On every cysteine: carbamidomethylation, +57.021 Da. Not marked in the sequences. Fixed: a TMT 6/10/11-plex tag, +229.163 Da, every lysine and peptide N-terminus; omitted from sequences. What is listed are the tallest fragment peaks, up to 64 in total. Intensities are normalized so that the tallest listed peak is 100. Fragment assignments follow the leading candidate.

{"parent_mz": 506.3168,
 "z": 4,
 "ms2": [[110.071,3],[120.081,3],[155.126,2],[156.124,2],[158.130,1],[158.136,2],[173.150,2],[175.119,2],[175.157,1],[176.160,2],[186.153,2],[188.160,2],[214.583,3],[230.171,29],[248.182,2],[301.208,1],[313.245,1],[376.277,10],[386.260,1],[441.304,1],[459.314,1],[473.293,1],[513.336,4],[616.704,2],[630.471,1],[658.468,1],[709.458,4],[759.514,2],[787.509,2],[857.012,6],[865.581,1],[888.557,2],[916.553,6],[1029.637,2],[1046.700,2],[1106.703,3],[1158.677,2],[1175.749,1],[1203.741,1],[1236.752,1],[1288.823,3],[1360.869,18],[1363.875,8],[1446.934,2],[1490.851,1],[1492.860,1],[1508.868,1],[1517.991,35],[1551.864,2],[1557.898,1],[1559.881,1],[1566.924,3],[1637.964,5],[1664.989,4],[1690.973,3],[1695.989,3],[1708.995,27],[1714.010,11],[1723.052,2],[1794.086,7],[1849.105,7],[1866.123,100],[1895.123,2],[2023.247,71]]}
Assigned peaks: 376.277 y(1), 1106.703 y(5), 301.208 b(1), 658.468 b(2), 787.509 b(3), 916.553 b(4), 1029.637 b(5), 1158.677 b(6), 630.471 a(2), 759.514 a(3), 888.557 a(4), 230.171 whole tag
Potential peptides: {"AKEELEKMK": 0.90}
Modifications: only the fixed ones
Monoisotopic mass: 2021.2366 Da
Precursor error: +0.7 ppm
Share of listed intensity explained: 14%
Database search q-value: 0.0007
Organism: Homo sapiens
Stretches of unproven order: K7-M8

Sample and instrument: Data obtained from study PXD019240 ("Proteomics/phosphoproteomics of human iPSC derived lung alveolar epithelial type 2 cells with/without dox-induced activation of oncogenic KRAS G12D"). Derived from Homo sapiens. Experimental condition: strain: iPSC line with NKX2-1 GFP and SFTPC tdTomato reporters; material: iPSC-derived alveolar epithelial type 2 cells; genotype: doxycycline-inducible KRAS G12D in AAVS1; extract: whole proteome; tmt mix: doxycycline vs vehicle. The proteins underwent trypsin digestion. Spectra from Q Exactive HF-X. Peaks come from MaxQuant's processed lists, in which most multiply charged fragments are given as 1+.